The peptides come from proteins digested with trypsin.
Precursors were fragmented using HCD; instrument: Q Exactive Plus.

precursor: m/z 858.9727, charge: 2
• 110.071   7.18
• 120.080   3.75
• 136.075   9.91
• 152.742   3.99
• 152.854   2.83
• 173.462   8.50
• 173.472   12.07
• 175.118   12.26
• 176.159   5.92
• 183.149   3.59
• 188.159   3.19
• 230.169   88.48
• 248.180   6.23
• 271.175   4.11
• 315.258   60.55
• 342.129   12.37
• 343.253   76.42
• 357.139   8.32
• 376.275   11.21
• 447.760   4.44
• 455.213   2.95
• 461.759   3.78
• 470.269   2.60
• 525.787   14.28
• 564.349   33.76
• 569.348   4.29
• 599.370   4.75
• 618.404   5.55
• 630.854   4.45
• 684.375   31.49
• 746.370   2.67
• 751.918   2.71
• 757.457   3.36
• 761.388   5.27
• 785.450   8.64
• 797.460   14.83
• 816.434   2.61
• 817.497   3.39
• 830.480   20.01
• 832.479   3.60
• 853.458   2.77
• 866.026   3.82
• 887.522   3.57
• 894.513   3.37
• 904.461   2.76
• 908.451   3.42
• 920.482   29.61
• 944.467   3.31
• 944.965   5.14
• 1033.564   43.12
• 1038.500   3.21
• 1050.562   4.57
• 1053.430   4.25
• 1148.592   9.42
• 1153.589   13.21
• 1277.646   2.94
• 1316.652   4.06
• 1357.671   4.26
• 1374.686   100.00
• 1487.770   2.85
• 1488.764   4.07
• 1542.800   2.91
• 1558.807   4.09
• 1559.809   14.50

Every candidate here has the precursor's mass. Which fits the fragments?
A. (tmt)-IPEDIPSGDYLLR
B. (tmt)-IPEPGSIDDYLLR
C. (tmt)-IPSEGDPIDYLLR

Selected: A, (tmt)-IPEDIPSGDYLLR. Count of matched b and y ions: 13 for A, 10 for B and 8 for C.

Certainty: high
Interpreted peaks: y12 = 1374.686 | tag ion = 230.169 | b1 = 343.253 | a1 = 315.258 | y9 = 1033.564 | y4 = 564.349 | b4 = 684.375 | y8 = 920.482 | b5 = 797.460 | b9 = 1153.589 | int PED = 342.129 | y1 = 175.118 | Imm-Y = 136.075 | y10 = 1148.592 | int PSGD = 357.139 | b3 = 569.348 | y12-NH3 = 1357.671 | y2-NH3 = 271.175 | b10 = 1316.652 | b6 = 894.513 | int PEDI = 455.213